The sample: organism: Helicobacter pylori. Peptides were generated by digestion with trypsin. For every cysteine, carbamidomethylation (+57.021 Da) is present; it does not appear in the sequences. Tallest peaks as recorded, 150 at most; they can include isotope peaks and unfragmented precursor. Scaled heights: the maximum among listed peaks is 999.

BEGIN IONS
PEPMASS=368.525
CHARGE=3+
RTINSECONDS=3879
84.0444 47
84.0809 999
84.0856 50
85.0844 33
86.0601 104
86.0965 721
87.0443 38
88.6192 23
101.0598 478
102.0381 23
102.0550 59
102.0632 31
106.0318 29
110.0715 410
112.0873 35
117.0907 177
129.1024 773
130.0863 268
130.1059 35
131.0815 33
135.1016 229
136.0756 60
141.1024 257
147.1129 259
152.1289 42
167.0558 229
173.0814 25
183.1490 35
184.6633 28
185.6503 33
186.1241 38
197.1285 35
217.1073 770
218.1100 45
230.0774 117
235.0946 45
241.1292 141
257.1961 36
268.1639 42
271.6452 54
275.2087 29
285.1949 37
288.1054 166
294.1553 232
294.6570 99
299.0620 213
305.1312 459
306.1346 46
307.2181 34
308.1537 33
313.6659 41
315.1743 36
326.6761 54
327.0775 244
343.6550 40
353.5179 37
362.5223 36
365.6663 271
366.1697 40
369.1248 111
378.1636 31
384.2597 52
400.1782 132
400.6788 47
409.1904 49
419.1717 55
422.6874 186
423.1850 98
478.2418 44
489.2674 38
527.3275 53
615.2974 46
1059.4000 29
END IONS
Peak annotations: -
Sequence: unassigned
Neutral mass: 1102.553 Da